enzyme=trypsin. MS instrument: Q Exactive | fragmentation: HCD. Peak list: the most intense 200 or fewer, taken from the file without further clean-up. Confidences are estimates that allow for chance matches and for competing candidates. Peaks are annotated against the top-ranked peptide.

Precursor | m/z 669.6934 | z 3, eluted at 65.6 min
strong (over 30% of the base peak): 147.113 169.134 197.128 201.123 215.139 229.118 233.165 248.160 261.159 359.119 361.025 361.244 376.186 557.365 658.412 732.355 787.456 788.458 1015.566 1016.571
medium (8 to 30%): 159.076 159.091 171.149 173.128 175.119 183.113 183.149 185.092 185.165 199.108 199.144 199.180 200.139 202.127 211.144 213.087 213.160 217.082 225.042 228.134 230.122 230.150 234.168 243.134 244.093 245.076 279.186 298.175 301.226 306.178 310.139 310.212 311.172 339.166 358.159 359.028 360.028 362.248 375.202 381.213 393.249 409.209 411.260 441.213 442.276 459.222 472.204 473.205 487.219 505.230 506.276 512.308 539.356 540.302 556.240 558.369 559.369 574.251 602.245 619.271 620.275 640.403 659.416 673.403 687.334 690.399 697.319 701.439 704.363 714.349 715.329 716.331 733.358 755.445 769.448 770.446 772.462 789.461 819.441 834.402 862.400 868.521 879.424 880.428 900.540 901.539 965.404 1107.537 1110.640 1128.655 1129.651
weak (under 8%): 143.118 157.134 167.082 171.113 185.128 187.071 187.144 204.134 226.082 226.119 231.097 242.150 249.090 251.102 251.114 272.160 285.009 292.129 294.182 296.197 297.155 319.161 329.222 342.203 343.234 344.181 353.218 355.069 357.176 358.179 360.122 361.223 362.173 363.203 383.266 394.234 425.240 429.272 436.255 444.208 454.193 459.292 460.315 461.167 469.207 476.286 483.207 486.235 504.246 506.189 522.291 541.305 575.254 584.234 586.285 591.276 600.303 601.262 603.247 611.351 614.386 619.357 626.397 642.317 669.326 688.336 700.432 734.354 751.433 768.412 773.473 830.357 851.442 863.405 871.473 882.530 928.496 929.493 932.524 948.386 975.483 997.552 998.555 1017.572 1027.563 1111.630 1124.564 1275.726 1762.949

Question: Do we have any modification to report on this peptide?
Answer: No, there is none to report.

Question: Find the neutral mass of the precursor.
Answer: 2006.058 Da, found by subtracting 1.00728 from the m/z and multiplying the difference by 3.

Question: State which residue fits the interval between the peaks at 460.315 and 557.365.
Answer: Delta = 97.050; match: proline (P) (residue mass 97.053).

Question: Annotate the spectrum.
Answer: y1+ = 147.113; y2+ = 248.160; y3+ = 361.244; y4+ = 460.315; y5+ = 557.365; y5++ = 279.186; y6+ = 658.412; y7+ = 787.456; y7++ = 394.234; y8+ = 900.540; y9+ = 1015.566; y10+ = 1128.655; y11+ = 1275.726; b2+ = 261.159; b3+ = 376.186; b4+ = 505.230; b5+ = 619.271; b6+ = 732.355; b7+ = 879.424; b9+ = 1107.537; y2-H2O+ = 230.150; y3-H2O+ = 343.234; y5-H2O+ = 539.356; y6-H2O+ = 640.403; y7-H2O+ = 769.448; y8-H2O+ = 882.530; y9-H2O+ = 997.552; y10-H2O+ = 1110.640; y10-NH3+ = 1111.630; b4-H2O+ = 487.219; b5-H2O+ = 601.262; b5-NH3+ = 602.245; b6-H2O+ = 714.349; b6-NH3+ = 715.329; b7-NH3+ = 862.400; b8-NH3+ = 975.483; a2+ = 233.165; a5+ = 591.276; a6+ = 704.363; internal-PV-CO = 169.134; internal-TP-CO = 171.113; internal-VL-CO = 185.165; internal-LT-CO = 187.144; internal-PV = 197.128; internal-TP = 199.108; internal-NL-CO = 200.139; internal-LD-CO = 201.123; internal-ET-H2O = 213.087; internal-VL = 213.160; internal-LT = 215.139; internal-DE-CO = 217.082; internal-EN-H2O = 226.082; internal-NL = 228.134; internal-LD = 229.118; internal-ET = 231.097; internal-IE = 243.134; internal-EN = 244.093; internal-DE = 245.076; internal-TPV = 298.175; internal-PVL = 310.212; internal-ENL-H2O = 339.166; internal-LDI = 342.203; internal-IET = 344.181; internal-ENL = 357.176; internal-LDE = 358.159; internal-DEN = 359.119; internal-NLF = 375.202; internal-TPVL = 411.260; internal-LDEN = 472.204; internal-ENLF = 504.246; internal-LD-CO M+1 = 202.127; internal-LD M+1 = 230.122; a2+ M+1 = 234.168; internal-DEN M+1 = 360.122; y3+ M+1 = 362.248; internal-LDEN M+1 = 473.205; y5+ M+1 = 558.369; y5+ M+2 = 559.369; b5-NH3+ M+1 = 603.247; b5+ M+1 = 620.275; y6+ M+1 = 659.416; b6-NH3+ M+1 = 716.331; b6+ M+1 = 733.358; y7-H2O+ M+1 = 770.446; y7+ M+1 = 788.458; y7+ M+2 = 789.461; b7-NH3+ M+1 = 863.405; b7+ M+1 = 880.428; y8+ M+1 = 901.539; y9-H2O+ M+1 = 998.555; y9+ M+1 = 1016.571; y9+ M+2 = 1017.572; y10+ M+1 = 1129.651

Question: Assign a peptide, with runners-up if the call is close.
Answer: FLDENLFLDIETPVLTK
Estimated confidence: high, 99%

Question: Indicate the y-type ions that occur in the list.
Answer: y1, y2, y3, y4, y5, y6, y7, y8, y9, y10 and y11.

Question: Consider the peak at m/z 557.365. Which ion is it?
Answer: The peak at m/z 557.365 is assigned to y5+, which represents the last 5 residues (PVLTK), charge 1+.

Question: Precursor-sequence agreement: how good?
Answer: Calculation gives m/z 669.6943, hence an error of -1.4 ppm.

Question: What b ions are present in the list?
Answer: b2, b3, b4, b5, b6, b7 and b9.